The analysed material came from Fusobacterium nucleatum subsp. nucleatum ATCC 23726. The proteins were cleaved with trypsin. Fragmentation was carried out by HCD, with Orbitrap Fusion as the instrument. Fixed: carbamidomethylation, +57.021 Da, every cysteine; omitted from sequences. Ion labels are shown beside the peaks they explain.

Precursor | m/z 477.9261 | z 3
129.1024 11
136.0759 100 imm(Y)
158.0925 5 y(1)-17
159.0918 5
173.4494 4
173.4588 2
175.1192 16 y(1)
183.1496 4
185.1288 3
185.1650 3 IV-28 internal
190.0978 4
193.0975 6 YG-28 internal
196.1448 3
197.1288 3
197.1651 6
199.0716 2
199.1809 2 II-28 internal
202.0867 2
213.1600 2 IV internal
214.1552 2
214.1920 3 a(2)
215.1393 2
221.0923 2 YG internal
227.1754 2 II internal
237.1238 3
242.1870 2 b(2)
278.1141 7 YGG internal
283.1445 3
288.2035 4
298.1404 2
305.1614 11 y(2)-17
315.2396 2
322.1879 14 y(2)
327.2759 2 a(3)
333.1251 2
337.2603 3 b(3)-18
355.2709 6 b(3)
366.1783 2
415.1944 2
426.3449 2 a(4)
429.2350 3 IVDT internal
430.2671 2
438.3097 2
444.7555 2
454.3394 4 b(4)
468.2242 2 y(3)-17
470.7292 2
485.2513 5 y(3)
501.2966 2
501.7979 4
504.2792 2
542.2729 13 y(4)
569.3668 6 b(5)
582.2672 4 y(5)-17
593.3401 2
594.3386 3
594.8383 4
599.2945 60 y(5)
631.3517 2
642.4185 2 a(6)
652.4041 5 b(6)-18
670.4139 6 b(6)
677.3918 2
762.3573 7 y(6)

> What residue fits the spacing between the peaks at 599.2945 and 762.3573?
The gap equals 163.0628 and corresponds to tyrosine (Y), which has a residue mass of 163.0633.

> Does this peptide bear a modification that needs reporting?
No, none.

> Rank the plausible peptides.
KIIVDTYGGYFR
P(correct): 99%
Next best: -

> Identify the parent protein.
S-adenosylmethionine synthase (metK, D5RBZ2), residues 242 to 253.